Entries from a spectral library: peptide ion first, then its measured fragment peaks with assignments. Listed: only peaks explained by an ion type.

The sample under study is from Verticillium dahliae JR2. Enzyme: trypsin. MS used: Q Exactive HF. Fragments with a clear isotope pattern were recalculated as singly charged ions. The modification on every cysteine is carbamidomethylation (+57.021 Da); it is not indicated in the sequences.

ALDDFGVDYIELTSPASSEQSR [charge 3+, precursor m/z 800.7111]
169.0974	7	PA internal
171.0761	3	TS-H2O internal
175.1188	9	y1
185.1285	14	b2
189.0870	3	TS internal
197.1281	7	LT-H2O internal
199.0711	4	SE-H2O internal
215.1384	4	LT internal
217.0820	7	SE internal
225.1231	4	IE-H2O internal
229.1184	4	LD internal
243.1335	6	IE internal
256.1288	4	SPA internal
262.1503	16	y2
279.0988	4	DY internal
286.1388	5	TSP internal
300.1542	4	b3
390.2082	5	y3
392.1804	4	DYI internal
415.1811	5	b4
519.2581	3	y4
521.2238	3	DYIE internal
606.2765	5	y5
693.3167	22	y6
718.3403	5	b7
764.3533	14	y7
861.4064	100	y8
891.4348	72	y16^2+
948.4398	26	y9
996.4243	9	b9
1049.4849	13	y10
1162.5657	4	y11
1291.6055	5	y12
Posterior probability: 99%

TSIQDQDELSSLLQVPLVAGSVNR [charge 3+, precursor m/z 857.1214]
183.1131	1	SI-H2O internal
183.1492	6	PL-CO internal
189.0874	1	b2
201.1240	1	SI internal
211.1442	7	PL internal
227.1754	1	LL internal
242.1500	7	IQ internal
270.1440	2	LSS-H2O internal
284.1617	3	b3-H2O
288.1572	2	LSS internal
310.2121	4	VPL internal
381.2489	2	PLVA internal
401.2409	1	LSSL internal
430.2303	3	b4
475.2620	1	y4
488.1630	1	DQDE internal
532.2843	10	y5
545.2565	1	b5
603.3211	13	y6
655.3015	1	b6-H2O
673.3153	1	b6
702.3903	11	y7
788.3400	2	b7
815.4747	4	y8
895.5026	3	y9-NH3
899.3712	2	b8-H2O
900.3588	1	b8-NH3
912.5263	100	y9
917.3835	9	b8
1011.5950	7	y10
1030.4711	8	b9
1099.4926	4	b10-H2O
1117.5021	2	b10
1122.6327	2	y11-NH3
1139.6534	10	y11
1186.5222	6	b11-H2O
1252.7343	3	y12
1299.6033	7	b12-H2O
1317.6133	1	b12
Posterior probability: 99%

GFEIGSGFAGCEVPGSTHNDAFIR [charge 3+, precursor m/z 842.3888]
175.1194	5	y1
177.1022	38	a2
197.1286	4	VP internal
205.0972	31	b2
215.1392	5	EI-CO internal
218.0594	4	GC internal
225.1248	2	EI-H2O internal
243.1338	2	EI internal
277.1189	3	FE internal
288.2014	1	y2
289.0960	2	AGC internal
290.0819	3	CE internal
334.1399	24	b3
347.1010	6	GCE internal
389.1479	3	CEV internal
418.1390	3	AGCE internal
446.1693	1	GCEV internal
506.3098	11	y4
621.3337	2	y5
735.3718	4	y6
830.3737	1	y15^2+
872.4346	5	y7
973.4938	1	y8
1117.5291	4	y10
1196.5713	5	y11-H2O
1214.5898	100	y11
1313.6487	7	y12
1659.7458	2	y15
Posterior probability: 99%

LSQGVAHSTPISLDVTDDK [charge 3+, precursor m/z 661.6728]
147.1126	20	y1
173.1286	68	a2
183.1128	8	b2-H2O
201.1235	45	b2
244.1292	10	y2-H2O
262.1419	49	y2
311.1710	7	b3-H2O
316.1500	21	SLD internal
377.1654	23	y3
478.2153	44	y4
577.2812	47	y5
692.3066	46	y6
805.3961	33	y7
863.4404	19	b9-H2O
881.4453	9	b9
892.4233	100	y8
1005.5047	11	y9
1102.5541	57	y10
Posterior probability: 99%

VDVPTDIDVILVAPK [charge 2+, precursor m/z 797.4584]
129.1024	51	y1-H2O
130.0864	54	y1-NH3
147.1129	85	y1
169.0976	26	AP internal
171.1128	53	VA internal
187.1081	34	a2
197.1288	6	VP internal
199.1078	40	PT internal
215.1029	100	b2
226.1550	13	y2-H2O
244.1655	98	y2
268.1647	10	VAP internal
296.1235	17	PTD-H2O internal
312.1556	11	DVP internal
314.1345	69	PTD internal
314.1709	10	b3
315.2033	67	y3
328.1868	17	IDV internal
414.2697	16	y4
427.2183	30	PTDI internal
441.2706	16	IDVI internal
527.3582	29	y5
542.2464	30	PTDID internal
640.4449	21	y6
640.8738	16	y12^2+
641.3168	22	PTDIDV internal
739.5049	13	y7
854.5381	44	y8
967.6026	23	y9
1082.6385	46	y10
1183.6917	43	y11
1280.7451	64	y12
Posterior probability: 99%